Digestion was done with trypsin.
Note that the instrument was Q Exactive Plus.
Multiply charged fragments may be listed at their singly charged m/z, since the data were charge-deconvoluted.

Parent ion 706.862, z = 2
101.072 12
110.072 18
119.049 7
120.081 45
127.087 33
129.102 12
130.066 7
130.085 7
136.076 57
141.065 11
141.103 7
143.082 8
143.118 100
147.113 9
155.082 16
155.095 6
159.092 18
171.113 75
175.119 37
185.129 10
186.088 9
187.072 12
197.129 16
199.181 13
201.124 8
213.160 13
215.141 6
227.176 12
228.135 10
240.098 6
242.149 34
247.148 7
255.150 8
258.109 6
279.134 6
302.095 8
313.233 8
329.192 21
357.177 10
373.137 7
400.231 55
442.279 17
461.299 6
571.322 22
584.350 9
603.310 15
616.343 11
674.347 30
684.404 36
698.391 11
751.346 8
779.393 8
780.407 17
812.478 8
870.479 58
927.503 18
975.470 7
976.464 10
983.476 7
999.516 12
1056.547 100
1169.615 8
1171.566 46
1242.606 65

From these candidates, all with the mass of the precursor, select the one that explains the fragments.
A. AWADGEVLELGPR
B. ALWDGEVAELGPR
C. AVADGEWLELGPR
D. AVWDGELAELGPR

It's C: AVADGEWLELGPR. b and y ions matched in the spectrum: 5 for A, 7 for B, 13 for C and 7 for D.

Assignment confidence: firm, 99%
Labelled peaks:
* 127.087 = int. GP-CO
* 143.118 = a2
* 155.082 = int. GP
* 159.092 = immonium W
* 171.113 = b2
* 175.119 = y1
* 187.072 = int. AD
* 242.149 = b3
* 255.150 = y2-NH3
* 302.095 = int. DGE
* 329.192 = y3
* 357.177 = b4
* 373.137 = int. ADGE
* 442.279 = y4
* 571.322 = y5
* 684.404 = y6
* 870.479 = y7
* 999.516 = y8
* 1056.547 = y9
* 1171.566 = y10
* 1242.606 = y11